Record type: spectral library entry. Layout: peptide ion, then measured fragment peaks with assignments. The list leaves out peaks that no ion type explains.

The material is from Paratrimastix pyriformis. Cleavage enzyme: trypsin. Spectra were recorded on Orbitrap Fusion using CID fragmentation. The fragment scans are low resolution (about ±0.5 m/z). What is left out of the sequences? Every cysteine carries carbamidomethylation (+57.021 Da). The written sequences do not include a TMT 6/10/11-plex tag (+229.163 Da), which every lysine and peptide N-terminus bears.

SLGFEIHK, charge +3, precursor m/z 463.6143
picco 257.2: 0.76 y2(2+)
picco 313.9: 0.53 y3(2+)
picco 376.3: 1.00 y1
picco 377.2: 0.12 y1 M+1
picco 382.1: 0.10 b5(2+)
picco 457.7: 0.39 precursor-H2O(3+)
picco 487.3: 0.16 b3
picco 488.2: 0.05 b3 M+1
picco 507.7: 0.55 b7(2+)
picco 513.3: 0.64 y2
picco 514.4: 0.07 y2 M+1
picco 626.4: 0.07 y3
picco 634.3: 0.15 b4
picco 635.2: 0.08 b4 M+1
picco 763.4: 0.60 b5
picco 764.4: 0.19 b5 M+1
picco 876.5: 0.33 b6
picco 877.6: 0.10 b6 M+1
Match confidence: 0.99